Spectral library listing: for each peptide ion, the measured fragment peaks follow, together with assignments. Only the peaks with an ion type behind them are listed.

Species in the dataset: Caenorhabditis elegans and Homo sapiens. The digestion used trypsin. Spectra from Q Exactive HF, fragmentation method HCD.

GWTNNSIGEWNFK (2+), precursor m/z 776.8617
120.081 62 imm. F
129.103 59 y1-H2O
130.086 40 y1-NH3
147.113 69 y1
159.091 60 imm. W
244.109 100 b2
294.181 48 y2
408.225 54 y3
594.305 67 y4
780.367 99 y6
893.452 35 y7
980.487 43 y8
1094.527 23 y9
Assignment confidence: 99%

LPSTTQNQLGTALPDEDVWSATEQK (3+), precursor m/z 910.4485
213.088 22 int PD
257.161 10 y2-H2O
258.145 13 y2-NH3
342.128 22 int PDE
387.187 11 y3-NH3
457.157 45 int PDED
505.264 18 y4
556.221 18 int PDEDV
576.299 19 y5
663.331 38 y6
702.814 16 y12++
849.410 48 y7
853.404 11 b8-NH3
870.433 46 b8
948.473 14 y8
1063.506 15 y9
1123.583 25 b11-H2O
1192.547 11 y10
1194.607 15 b12-H2O
1212.611 16 b12
1307.573 14 y11
1386.615 11 y12-H2O
1404.628 100 y12
Assignment confidence: 98%

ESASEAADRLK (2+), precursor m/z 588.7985
84.045 24 imm. E-H2O
84.081 37 imm. K-NH3
86.097 100 imm. L/I
102.055 40 a1
129.103 65 y1-H2O
130.087 30 y1-NH3
147.113 73 y1
189.087 23 a2
199.072 53 b2-H2O
217.081 35 b2
270.108 24 b3-H2O
445.240 23 y8++
579.796 23 p-H2O++
602.362 35 y5
673.403 61 y6
802.449 28 y7
889.476 38 y8
Assignment confidence: 99%

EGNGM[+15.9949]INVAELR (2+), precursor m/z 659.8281
102.055 39 a1
159.077 36 a2
175.119 73 y1
187.072 45 b2
283.105 32 b3-H2O
288.203 65 y2
340.125 77 b4-H2O
417.245 20 y3
487.162 25 b5-H2O
488.283 64 y4
587.353 40 y5
701.397 100 y6
814.482 67 y7
Assignment confidence: 99%

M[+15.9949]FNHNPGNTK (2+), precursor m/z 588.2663
84.082 84 imm. K-NH3
110.072 39 imm. H
129.102 86 y1-H2O
130.087 45 y1-NH3
147.113 100 y1
248.160 31 y2
267.115 29 a2
362.201 33 y3
419.225 80 y4
516.278 61 y5
556.266 29 p-CH4SO++
596.258 19 b5-CH4SO
630.320 25 y6
660.251 24 b5
Assignment confidence: 99%

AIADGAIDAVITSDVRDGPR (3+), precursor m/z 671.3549
157.134 100 a2
159.077 8 int AD-CO
175.119 24 y1
185.129 49 b2
187.072 8 int AD
187.144 12 int IT-CO
201.124 15 int ID-CO
215.139 12 int IT
229.118 7 int ID
244.093 16 int ADG
272.173 10 y2
300.156 8 int IAD
315.131 15 int ADGA
329.193 61 y3
350.198 12 y6++
558.298 8 y10++
643.350 32 y12++
699.392 11 y6
700.861 21 y13++
757.406 25 y14++
821.435 43 y16++
878.950 22 y17++
905.458 9 y18-H2O++
914.466 61 y18++
985.469 8 y9-NH3
Assignment confidence: 99%